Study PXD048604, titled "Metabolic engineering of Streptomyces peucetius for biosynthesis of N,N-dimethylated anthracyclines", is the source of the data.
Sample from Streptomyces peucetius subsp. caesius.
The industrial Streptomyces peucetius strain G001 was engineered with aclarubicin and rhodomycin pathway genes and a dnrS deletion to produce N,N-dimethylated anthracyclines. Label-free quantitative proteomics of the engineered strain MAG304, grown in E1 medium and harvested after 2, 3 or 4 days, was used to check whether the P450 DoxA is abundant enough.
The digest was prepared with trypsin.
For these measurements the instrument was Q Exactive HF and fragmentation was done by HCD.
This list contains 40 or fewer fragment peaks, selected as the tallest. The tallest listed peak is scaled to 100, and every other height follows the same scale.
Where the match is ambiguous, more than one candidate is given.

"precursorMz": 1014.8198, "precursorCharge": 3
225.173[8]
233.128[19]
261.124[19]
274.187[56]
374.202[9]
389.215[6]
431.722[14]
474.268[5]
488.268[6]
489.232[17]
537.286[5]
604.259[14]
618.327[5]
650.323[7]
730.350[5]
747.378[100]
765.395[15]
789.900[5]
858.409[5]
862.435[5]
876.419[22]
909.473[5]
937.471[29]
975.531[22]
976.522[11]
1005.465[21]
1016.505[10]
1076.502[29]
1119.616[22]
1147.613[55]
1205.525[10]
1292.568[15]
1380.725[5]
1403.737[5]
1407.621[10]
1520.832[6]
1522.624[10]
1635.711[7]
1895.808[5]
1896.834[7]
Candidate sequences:
- TAPPARDVEPLPYLDDSEAEEPGGFDVR - high, 99%
PTMs: none
Chemical formula: C133H200N34O48
Precursor mass error: +4.0 ppm
Explained intensity: 80%
Bond coverage: 14 of 27
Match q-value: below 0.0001
Precursor neutral mass: 3041.438 Da
Residues whose order the peaks leave open: T1-E9, P10-L11, P12-Y13, G23-F25, V27-R28
Assignments: 233.128: int PY-CO, 261.124: int PY, 274.187: y2, 389.215: y3, 489.232: int PYLD, 604.259: int PYLDD, 650.323: y6, 730.350: y7-NH3, 747.378: y7, 858.409: y8-H2O, 876.419: y8, 909.473: a9, 937.471: b9, 1005.465: y9, 1016.505: b10-H2O, 1076.502: y10, 1119.616: a11, 1147.613: b11, 1205.525: y11, 1292.568: y12, 1407.621: y13, 1520.832: b14, 1522.624: y14, 1635.711: y15, 1895.808: y17